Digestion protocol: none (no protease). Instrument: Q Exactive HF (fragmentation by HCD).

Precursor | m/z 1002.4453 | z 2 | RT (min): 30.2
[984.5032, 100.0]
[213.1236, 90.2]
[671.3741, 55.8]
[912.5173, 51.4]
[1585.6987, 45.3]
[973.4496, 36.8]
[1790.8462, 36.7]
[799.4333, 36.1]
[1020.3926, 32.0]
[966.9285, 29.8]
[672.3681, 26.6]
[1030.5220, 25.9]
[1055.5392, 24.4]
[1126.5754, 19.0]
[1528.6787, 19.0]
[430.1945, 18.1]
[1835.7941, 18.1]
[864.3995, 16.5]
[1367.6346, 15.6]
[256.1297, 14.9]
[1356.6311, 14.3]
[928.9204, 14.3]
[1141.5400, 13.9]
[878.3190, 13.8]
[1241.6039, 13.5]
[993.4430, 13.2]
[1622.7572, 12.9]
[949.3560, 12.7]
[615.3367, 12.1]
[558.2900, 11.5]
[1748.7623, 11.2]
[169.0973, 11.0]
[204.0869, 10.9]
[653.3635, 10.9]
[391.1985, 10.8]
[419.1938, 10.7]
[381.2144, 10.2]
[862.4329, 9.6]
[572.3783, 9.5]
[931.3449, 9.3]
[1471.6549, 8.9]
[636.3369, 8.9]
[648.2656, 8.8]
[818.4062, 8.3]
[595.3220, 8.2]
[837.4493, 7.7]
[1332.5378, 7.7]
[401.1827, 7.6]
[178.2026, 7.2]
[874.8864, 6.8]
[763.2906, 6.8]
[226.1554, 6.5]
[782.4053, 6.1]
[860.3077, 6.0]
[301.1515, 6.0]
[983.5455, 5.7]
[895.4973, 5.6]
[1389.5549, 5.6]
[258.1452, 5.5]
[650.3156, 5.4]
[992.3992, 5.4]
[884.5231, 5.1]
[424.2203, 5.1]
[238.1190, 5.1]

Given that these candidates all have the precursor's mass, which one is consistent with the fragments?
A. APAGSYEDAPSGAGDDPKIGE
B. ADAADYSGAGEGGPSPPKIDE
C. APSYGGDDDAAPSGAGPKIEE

Answer: C
Matched fragment ions of the b and y series: 4 for A, 2 for B and 25 for C.

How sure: very strong
Ion assignments:
b(2)	169.0973
int PK	226.1554
b(3)-H2O	238.1190
b(3)	256.1297
a(4)	391.1985
b(4)-H2O	401.1827
b(4)	419.1938
y(5)	615.3367
b(7)	648.2656
b(8)	763.2906
y(8)-H2O	782.4053
b(9)-H2O	860.3077
b(19) 2+	864.3995
y(18) 2+	874.8864
b(9)	878.3190
b(20) 2+	928.9204
b(10)-H2O	931.3449
b(10)	949.3560
y(20) 2+	966.9285
y(10)	984.5032
a(11)	992.3992
precursor-H2O 2+	993.4430
b(11)	1020.3926
y(11)	1055.5392
y(12)	1126.5754
y(13)	1241.6039
b(15)	1332.5378
y(14)	1356.6311
b(16)	1389.5549
y(15)	1471.6549
y(16)	1528.6787
y(17)	1585.6987
y(18)	1748.7623
y(19)	1835.7941